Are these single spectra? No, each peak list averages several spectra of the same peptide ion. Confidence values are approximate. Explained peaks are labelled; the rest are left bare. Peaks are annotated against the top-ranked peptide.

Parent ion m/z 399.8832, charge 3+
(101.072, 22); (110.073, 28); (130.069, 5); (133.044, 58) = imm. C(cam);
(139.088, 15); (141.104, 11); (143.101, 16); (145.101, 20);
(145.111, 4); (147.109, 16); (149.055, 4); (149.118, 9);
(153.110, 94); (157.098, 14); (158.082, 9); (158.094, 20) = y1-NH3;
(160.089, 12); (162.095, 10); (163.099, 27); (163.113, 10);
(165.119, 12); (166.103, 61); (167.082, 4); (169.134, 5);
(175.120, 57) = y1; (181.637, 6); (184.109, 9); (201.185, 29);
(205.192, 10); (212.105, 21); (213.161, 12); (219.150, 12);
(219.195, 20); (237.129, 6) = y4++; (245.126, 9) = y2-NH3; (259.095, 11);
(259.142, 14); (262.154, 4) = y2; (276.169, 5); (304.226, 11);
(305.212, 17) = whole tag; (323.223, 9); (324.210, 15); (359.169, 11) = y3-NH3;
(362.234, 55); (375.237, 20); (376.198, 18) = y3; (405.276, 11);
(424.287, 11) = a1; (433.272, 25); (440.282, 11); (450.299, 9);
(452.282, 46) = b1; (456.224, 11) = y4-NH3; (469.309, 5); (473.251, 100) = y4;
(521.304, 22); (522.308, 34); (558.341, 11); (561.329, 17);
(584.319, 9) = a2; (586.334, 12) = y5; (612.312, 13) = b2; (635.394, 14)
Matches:
1. (itraq8)-FC(cam)LPNSR (confident)
Mods: an iTRAQ 8-plex tag on the N-terminus and carbamidomethylation on C2 | Theoretical neutral mass: 1196.6279 Da | Matched intensity: 33% | Species: Escherichia coli | Residues whose order the peaks leave open: none

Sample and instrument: The sample under study is from Escherichia coli. Fragmentation method: HCD.